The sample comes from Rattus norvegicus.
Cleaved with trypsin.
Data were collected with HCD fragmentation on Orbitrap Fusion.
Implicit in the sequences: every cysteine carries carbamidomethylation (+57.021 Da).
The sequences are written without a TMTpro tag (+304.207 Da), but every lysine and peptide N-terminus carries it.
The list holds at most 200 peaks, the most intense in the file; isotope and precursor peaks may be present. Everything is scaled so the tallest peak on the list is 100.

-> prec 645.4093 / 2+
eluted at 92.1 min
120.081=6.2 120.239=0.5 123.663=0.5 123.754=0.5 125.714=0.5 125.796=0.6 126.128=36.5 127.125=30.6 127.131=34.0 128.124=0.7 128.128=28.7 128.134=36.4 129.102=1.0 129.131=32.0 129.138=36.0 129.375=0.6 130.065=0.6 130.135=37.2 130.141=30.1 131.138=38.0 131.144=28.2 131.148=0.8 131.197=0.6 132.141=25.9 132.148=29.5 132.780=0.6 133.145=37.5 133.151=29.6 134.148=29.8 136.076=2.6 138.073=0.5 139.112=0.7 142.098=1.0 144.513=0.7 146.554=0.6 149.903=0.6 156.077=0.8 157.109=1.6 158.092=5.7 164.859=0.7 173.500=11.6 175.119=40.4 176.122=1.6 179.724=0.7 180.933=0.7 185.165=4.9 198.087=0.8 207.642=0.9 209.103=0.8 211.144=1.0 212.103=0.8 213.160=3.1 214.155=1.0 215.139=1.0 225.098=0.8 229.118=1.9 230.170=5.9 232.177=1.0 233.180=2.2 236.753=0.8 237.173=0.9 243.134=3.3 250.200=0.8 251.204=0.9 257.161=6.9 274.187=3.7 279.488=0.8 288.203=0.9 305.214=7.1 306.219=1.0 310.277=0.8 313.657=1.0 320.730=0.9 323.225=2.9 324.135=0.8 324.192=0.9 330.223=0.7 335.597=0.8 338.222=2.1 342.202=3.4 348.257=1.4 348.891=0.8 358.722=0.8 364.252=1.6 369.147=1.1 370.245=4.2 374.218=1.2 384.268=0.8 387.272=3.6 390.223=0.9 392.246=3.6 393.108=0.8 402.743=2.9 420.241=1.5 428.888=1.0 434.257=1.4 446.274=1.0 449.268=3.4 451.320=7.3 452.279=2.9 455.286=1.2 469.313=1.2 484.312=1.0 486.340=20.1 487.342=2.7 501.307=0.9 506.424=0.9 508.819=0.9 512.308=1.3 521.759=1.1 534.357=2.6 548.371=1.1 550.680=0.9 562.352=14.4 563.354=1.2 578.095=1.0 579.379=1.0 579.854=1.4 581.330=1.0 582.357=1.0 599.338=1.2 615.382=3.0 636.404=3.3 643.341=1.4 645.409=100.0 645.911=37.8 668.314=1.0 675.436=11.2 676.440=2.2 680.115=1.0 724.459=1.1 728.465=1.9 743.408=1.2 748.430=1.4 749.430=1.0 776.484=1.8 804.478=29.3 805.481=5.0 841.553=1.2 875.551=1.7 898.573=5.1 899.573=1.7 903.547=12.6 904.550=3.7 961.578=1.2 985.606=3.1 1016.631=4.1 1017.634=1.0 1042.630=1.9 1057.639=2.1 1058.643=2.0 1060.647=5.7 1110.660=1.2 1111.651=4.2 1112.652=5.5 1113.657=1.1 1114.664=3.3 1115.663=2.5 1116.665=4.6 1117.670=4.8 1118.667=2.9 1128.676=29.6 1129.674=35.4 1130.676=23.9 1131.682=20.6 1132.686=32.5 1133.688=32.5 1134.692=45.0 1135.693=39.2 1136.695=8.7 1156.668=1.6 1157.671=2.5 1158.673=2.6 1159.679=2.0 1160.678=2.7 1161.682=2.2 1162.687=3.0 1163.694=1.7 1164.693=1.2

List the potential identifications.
{"SGLLEVLVR": "confident"}

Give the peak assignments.
tag reporter 126.128 | tag reporter 127.125 | tag reporter 127.131 | tag reporter 128.124 | tag reporter 128.128 | tag reporter 128.134 | tag reporter 129.131 | tag reporter 129.138 | tag reporter 130.135 | tag reporter 130.141 | tag reporter 131.138 | tag reporter 131.144 | tag reporter 131.148 | tag reporter 132.141 | tag reporter 132.148 | tag reporter 133.145 | tag reporter 133.151 | tag reporter 134.148 | y(1)-H2O 157.109 | y(1)-NH3 158.092 | y(1) 175.119 | y(1) isotope 176.122 | y(2)-NH3 257.161 | y(2) 274.187 | whole tag 305.214 | whole tag isotope 306.219 | int(LEV-H2O) 324.192 | int(LEV) 342.202 | a(1) 364.252 | y(3)-NH3 370.245 | y(3) 387.272 | b(1) 392.246 | b(2) 449.268 | int(LLEV) 455.286 | y(4)-NH3 469.313 | y(4) 486.340 | y(4) isotope 487.342 | a(3) 534.357 | b(3) 562.352 | b(3) isotope 563.354 | y(5) 615.382 | precursor-H2O++ 636.404 | precursor++ 645.409 | precursor++ isotope 645.911 | b(4) 675.436 | b(4) isotope 676.440 | y(6) 728.465 | a(5) 776.484 | b(5) 804.478 | b(5) isotope 805.481 | y(7) 841.553 | a(6) 875.551 | y(8) 898.573 | y(8) isotope 899.573 | b(6) 903.547 | b(6) isotope 904.550 | b(7) 1016.631 | b(7) isotope 1017.634

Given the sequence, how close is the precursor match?
Calculation gives m/z 645.4092, hence an error of +0.1 ppm.